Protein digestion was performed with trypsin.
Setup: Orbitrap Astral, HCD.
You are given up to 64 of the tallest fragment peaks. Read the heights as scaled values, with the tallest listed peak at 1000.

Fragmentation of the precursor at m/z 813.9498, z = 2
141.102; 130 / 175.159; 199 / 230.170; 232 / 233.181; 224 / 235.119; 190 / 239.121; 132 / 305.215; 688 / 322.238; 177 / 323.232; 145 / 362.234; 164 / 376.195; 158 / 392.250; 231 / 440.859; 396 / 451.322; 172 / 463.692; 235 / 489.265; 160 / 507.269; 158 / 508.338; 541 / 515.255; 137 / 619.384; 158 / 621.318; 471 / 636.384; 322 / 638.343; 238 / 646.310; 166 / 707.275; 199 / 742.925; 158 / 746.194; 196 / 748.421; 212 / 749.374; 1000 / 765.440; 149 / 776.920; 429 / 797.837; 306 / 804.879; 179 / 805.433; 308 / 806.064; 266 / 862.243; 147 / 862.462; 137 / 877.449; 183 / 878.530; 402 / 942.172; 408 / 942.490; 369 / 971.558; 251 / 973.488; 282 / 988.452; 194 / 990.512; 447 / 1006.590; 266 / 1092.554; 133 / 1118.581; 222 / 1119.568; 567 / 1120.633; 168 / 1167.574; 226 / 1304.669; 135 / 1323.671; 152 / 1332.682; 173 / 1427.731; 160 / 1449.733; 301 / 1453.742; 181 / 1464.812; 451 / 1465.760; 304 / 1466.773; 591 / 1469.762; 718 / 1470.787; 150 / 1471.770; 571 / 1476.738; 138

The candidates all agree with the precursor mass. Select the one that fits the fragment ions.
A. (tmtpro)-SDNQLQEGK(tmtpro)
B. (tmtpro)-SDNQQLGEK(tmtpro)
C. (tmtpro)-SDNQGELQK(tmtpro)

A, namely (tmtpro)-SDNQLQEGK(tmtpro). b and y ions matched in the spectrum: 13 for A, 10 for B and 8 for C.

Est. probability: 0.99
Matched peaks:
- 749.374: b(4)
- 305.215: cleaved tag
- 1119.568: b(7)
- 508.338: y(2)
- 621.318: b(3)
- 990.512: b(6)
- 878.530: y(5)
- 805.433: parent-NH3 2+
- 973.488: b(6)-NH3
- 1006.590: y(6)
- 392.250: b(1)
- 748.421: y(4)-NH3
- 451.322: y(1)
- 1120.633: y(7)
- 489.265: b(2)-H2O
- 619.384: y(3)-H2O
- 507.269: b(2)
- 765.440: y(4)
- 862.462: b(5)